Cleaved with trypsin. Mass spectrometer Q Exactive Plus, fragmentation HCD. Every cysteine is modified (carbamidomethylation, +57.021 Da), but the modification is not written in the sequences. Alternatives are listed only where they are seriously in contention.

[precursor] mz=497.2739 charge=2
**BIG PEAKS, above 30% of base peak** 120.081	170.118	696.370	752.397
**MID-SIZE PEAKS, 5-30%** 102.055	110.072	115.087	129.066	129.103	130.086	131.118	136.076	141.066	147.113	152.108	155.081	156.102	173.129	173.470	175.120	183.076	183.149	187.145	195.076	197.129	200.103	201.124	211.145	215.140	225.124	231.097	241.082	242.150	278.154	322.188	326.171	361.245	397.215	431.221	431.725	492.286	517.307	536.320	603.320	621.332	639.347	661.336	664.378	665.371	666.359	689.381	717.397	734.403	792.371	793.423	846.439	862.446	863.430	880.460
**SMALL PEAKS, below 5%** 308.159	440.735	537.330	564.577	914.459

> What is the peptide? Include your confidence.
IQSEK(+86.04)FR (0.90)

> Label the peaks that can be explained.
{"E immonium": 102.055, "F immonium": 120.081, "y1": 175.120, "b2-NH3": 225.124, "b2": 242.150, "y2": 322.188, "y6-H2O²⁺": 431.725, "y6²⁺": 440.735, "y3": 536.320, "y4": 665.371, "y5": 752.397, "y6-H2O": 862.446, "y6-NH3": 863.430, "y6": 880.460}